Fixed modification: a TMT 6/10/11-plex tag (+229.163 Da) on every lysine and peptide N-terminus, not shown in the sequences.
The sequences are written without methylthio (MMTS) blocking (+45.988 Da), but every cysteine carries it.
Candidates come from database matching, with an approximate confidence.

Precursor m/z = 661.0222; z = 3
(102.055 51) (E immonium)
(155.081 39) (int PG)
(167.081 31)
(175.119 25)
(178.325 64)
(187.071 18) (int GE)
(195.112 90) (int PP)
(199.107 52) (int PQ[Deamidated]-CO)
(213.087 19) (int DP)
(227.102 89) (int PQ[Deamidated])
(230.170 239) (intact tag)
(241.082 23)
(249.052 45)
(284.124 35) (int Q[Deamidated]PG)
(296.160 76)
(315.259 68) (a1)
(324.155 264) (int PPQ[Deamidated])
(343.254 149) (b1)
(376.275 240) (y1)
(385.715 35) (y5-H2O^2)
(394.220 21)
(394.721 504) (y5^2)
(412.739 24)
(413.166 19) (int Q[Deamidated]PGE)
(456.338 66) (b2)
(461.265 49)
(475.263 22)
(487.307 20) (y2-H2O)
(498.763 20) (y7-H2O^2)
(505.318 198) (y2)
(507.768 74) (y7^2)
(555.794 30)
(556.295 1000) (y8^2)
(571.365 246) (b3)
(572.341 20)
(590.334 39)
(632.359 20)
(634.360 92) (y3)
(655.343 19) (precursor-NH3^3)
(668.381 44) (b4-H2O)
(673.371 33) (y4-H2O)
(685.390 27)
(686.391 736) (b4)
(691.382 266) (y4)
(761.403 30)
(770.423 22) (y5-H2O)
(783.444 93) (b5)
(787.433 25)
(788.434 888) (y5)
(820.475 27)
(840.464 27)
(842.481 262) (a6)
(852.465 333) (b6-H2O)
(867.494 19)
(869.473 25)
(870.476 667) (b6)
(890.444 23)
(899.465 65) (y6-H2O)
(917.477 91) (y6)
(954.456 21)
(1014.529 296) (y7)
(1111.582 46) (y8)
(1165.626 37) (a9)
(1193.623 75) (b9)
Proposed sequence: ILDDPSPPQ[Deamidated]PGEEK
Chance of being right: 0.99
Formula: C82[13C]8H143N17[15N]2O30 | Error: -0.5 ppm | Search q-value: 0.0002

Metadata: The sample under study is from Mus musculus. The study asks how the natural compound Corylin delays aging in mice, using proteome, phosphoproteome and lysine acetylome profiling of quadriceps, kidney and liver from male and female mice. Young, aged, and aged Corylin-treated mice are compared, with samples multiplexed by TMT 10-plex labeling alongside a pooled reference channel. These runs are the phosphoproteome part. Recorded for this sample: strain: C57BL/6J; material: quadriceps muscle; extract: TiO2 phosphopeptide enrichment (acetyl-lysine flow-through); sex: female; mixed groups: young, aged, aged + Corylin, pooled reference. For digestion, trypsin was used. Source instrument: Orbitrap Fusion Lumos.